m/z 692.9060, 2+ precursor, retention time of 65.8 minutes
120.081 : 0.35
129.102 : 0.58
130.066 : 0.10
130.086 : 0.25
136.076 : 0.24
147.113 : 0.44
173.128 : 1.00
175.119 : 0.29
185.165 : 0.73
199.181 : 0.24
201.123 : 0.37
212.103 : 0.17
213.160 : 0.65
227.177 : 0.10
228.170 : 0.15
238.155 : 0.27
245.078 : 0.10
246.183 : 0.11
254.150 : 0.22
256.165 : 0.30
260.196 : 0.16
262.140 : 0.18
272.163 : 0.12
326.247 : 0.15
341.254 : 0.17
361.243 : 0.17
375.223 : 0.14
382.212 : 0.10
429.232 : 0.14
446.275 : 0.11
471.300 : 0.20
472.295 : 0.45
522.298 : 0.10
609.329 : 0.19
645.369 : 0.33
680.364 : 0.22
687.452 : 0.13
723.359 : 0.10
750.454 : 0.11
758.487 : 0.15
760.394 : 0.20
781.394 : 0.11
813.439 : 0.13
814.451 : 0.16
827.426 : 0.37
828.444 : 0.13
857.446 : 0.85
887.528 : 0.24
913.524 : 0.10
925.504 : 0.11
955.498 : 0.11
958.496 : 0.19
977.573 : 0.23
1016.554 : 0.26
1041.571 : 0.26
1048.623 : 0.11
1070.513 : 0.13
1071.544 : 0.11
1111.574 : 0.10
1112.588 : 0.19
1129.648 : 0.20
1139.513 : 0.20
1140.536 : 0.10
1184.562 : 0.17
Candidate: (+27.99)-KVLEEAGAVVTLK, probability 0.40; alternatively K(+27.99)VLEEAGAVVTLK, probability 0.10
The peaks do not settle the modification site.
Precursor neutral mass: 1383.797 Da
Identified fragments (best match):
a1 129.10
y1-NH3 130.09
y1 147.11
a2 228.17
b2-H2O 238.16
b2 256.17
y2 260.20
a3 341.25
y3 361.24
b5-H2O 609.33
b6-H2O 680.36
y7 687.45
y8 758.49
y9 887.53
b9 925.50
y10 1016.55
y11 1129.65

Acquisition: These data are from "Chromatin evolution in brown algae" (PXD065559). Nuclei isolation and acid extraction of histones, TCA precipitation, short run on 14% SDS-PAGE, in-gel trypsin digestion; nanoLC-MS/MS on C18 with Orbitrap Astral (DDA, HCD) or Orbitrap Exploris 480. The sample: organism: Undaria pinnatifida; medium: Provasoli enriched seawater; extract: acid-extracted histones, in-gel trypsin digest; method: Orbitrap Astral, data-dependent acquisition. The peptides result from digestion with trypsin. Note that fragmentation was by HCD.